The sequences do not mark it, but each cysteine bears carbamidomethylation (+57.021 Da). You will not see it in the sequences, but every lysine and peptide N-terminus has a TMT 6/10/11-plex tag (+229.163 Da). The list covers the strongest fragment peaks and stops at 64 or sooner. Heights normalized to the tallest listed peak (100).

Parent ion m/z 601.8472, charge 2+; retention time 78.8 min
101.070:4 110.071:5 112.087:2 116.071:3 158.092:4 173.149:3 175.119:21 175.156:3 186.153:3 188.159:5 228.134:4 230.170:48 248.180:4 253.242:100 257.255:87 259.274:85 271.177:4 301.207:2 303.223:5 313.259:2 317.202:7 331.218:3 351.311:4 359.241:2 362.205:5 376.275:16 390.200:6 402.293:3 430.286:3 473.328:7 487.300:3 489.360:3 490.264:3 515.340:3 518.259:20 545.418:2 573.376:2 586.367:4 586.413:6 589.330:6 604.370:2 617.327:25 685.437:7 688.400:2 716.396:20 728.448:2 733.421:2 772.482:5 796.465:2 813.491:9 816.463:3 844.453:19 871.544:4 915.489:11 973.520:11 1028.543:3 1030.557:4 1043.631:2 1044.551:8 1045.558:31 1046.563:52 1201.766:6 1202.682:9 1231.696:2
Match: CQVVQALR (confident, 99%)
PTMs: only the fixed ones
Theoretical neutral mass: 1201.6804 Da
Error: -0.5 ppm
Explained intensity: 32%
Bonds covered: 7 of 7
Precursor neutral mass: 1201.680 Da
Fragment annotation: 230.170 = whole tag | 617.327 = b(3) | 175.119 = y(1) | 716.396 = b(4) | 518.259 = b(2) | 844.453 = b(5) | 915.489 = b(6) | 813.491 = y(7) | 1202.682 = p | 685.437 = y(6) | 390.200 = b(1) | 589.330 = a(3) | 362.205 = a(1) | 586.367 = y(5) | 158.092 = y(1)-NH3 | 101.070 = imm Q | 271.177 = y(2)-NH3 | 490.264 = a(2) | 487.300 = y(4) | 816.463 = a(5) | 112.087 = imm R-NH3 | 688.400 = a(4) | 359.241 = y(3) | 796.465 = y(7)-NH3

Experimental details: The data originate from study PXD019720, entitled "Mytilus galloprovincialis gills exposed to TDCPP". The biological source of the sample is Mytilus galloprovincialis. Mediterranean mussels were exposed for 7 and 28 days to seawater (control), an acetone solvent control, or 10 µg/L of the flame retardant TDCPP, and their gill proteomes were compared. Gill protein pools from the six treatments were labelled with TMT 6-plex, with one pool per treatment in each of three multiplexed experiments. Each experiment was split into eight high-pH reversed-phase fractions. Recorded for this sample: run type: fraction series; material: gills; mixed conditions: control, solvent control (acetone) and TDCPP 10 µg/L at 7 and 28 days; extract: high pH reversed-phase peptide fraction; fraction: fraction 6. Peptides were generated by digestion with trypsin. Mass spectrometer used: LTQ Orbitrap Elite.